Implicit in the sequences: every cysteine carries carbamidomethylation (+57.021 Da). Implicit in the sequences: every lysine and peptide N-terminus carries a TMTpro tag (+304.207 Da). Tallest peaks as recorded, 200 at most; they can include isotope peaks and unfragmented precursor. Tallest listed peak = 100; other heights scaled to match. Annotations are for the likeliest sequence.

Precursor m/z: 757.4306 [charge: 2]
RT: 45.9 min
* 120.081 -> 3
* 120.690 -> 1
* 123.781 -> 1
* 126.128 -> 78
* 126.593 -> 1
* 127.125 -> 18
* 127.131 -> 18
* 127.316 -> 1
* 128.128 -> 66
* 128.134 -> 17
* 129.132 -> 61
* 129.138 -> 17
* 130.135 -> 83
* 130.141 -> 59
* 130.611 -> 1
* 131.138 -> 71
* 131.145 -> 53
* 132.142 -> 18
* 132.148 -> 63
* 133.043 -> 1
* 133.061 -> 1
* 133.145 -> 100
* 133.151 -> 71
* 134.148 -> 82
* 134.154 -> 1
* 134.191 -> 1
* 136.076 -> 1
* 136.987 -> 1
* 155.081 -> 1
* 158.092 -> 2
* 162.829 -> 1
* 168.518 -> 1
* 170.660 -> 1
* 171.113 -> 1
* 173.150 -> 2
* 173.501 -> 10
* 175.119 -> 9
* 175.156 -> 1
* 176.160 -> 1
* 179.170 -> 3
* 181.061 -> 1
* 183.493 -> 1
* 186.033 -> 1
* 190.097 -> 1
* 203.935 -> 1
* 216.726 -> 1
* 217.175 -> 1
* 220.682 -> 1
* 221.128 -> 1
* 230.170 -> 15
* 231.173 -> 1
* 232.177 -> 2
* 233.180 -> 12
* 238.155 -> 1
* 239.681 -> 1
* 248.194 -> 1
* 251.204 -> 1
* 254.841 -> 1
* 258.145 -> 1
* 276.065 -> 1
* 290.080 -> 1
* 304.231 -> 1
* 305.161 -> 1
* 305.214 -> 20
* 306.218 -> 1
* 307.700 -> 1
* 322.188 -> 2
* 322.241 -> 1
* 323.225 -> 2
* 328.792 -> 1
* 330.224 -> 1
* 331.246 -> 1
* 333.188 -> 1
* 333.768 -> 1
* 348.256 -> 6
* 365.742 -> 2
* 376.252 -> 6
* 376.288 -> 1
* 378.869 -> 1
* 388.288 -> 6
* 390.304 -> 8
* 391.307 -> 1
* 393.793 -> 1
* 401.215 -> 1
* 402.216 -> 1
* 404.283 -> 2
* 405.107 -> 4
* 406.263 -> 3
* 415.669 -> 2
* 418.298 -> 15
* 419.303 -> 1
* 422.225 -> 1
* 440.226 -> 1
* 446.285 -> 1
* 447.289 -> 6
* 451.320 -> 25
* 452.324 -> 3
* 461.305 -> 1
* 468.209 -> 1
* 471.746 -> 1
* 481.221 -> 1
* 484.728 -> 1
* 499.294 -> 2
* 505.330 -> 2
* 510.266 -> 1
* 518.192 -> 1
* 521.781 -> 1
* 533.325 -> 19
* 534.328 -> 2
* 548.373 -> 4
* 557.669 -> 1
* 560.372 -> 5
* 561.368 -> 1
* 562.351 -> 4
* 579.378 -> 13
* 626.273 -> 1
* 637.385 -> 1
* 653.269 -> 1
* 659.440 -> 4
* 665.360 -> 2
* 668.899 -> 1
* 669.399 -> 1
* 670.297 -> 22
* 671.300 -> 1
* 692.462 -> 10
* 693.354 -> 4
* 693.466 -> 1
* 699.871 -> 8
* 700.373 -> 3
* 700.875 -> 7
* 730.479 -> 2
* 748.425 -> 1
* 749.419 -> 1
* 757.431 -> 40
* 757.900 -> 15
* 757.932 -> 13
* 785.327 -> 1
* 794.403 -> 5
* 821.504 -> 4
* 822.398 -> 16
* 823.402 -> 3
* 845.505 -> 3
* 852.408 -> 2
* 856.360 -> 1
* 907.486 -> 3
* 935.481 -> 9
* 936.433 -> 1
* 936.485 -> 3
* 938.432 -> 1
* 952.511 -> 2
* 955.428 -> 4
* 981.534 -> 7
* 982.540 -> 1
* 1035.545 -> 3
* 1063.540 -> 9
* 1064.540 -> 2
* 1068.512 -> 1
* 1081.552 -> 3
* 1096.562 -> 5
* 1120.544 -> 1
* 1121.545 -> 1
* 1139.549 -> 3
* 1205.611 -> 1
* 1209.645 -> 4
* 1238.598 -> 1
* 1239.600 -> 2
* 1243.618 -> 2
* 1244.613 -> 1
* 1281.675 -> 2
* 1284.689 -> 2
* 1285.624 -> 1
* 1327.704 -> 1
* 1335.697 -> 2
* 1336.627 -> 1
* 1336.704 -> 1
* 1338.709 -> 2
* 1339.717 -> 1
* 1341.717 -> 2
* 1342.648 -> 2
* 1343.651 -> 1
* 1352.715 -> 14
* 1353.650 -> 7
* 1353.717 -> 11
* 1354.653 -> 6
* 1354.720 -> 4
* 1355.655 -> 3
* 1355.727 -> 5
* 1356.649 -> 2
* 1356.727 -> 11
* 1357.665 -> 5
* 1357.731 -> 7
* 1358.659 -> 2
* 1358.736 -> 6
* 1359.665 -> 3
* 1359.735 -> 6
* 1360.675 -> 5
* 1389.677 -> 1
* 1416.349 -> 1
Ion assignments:
451.32  y1 +K
579.38  y2 +Q
692.46  y3 +L
821.50  y4 +E
981.53  y5 +C
1096.56  y6 +D
418.30  b1 +I
533.33  b2 +D
693.35  b3 +C
822.40  b4 +E
935.48  b5 +L
1063.54  b6 +Q
561.37  y2-H2O
562.35  y2-NH3
390.30  a1
505.33  a2
665.36  a3
794.40  a4
907.49  a5
1035.55  a6
748.43  p-H2O++
757.43  p++
405.11  int. DCE
518.19  int. DCEL
133.04  immonium C(cam)
305.21  tag ion
126.13  reporter
127.13  reporter
127.13  reporter
128.13  reporter
128.13  reporter
129.13  reporter
129.14  reporter
130.14  reporter
130.14  reporter
131.14  reporter
131.15  reporter
132.14  reporter
132.15  reporter
133.15  reporter
133.15  reporter
134.15  reporter
134.15  reporter
306.22  tag ion 13C
391.31  a1 13C
419.30  b1 13C
452.32  y1 13C
534.33  b2 13C
693.47  y3 13C
757.93  p++ 13C
823.40  b4 13C
936.49  b5 13C
982.54  y5 13C
1064.54  b6 13C
Peptide call: IDCELQK 80%; or LDCELQK 20%
These differ only by I and L, which have the same mass.
Measured neutral mass: 1512.847 Da

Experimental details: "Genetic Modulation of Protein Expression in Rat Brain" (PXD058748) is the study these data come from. organism=Rattus norvegicus. Experimental condition: material: whole brain. The digest was prepared with trypsin. Precursors were fragmented using HCD; instrument: Orbitrap Fusion.